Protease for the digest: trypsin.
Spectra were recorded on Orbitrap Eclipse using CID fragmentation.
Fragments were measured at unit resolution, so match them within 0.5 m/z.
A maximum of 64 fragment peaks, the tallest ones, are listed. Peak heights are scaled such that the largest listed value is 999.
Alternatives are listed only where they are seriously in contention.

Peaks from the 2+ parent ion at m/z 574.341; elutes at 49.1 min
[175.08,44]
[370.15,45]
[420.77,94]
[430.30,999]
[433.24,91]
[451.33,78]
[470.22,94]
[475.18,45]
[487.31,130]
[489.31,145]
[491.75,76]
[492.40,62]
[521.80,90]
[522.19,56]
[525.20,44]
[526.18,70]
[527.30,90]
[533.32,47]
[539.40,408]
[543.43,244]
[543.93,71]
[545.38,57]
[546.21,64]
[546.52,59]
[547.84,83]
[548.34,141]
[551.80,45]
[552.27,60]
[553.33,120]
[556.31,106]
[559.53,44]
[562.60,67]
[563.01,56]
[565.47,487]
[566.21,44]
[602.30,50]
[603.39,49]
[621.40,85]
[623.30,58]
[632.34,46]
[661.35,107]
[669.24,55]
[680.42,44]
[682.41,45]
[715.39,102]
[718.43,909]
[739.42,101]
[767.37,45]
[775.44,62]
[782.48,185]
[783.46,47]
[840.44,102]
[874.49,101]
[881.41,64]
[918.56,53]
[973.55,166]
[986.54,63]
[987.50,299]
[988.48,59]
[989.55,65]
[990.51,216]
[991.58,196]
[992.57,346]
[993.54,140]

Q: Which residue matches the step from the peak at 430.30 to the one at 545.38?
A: Observed difference: 115.08. Matching residue: aspartate (D). Residue mass: 115.03.

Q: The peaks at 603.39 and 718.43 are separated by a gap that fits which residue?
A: Gap of 115.04 observed, consistent with residue mass 115.03 for aspartate (D).

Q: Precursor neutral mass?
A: Multiplying (m/z − 1.00728) by 2 gives a neutral mass of 1146.667 Da.

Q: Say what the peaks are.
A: 175.08 y1 +R, 430.30 y4 +GVV, 545.38 y5 +D, 602.30 y6 +G, 715.39 y7 +L, 433.24 b1 +(+304.21)-Q, 546.21 b2 +L, 603.39 b3 +G, 718.43 b4 +D, 775.44 b5 +G, 874.49 b6 +V, 973.55 b7 +V, 527.30 y5-18, 565.47 precursor-18(2+)

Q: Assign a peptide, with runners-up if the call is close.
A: (+304.21)-QLGDGVVR
Confidence in the match: confident

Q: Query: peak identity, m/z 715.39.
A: The peak at m/z 715.39 is assigned to y7, which represents the last 7 residues (LGDGVVR), charge 1+.

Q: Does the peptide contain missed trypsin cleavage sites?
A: Missed sites: 0.

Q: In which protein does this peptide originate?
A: Siderophore biosynthesis non-ribosomal peptide synthetase modules, Bacillibactin synthetase component F (KY5_0303c, A0A291Q0R2), residues 1045 to 1052.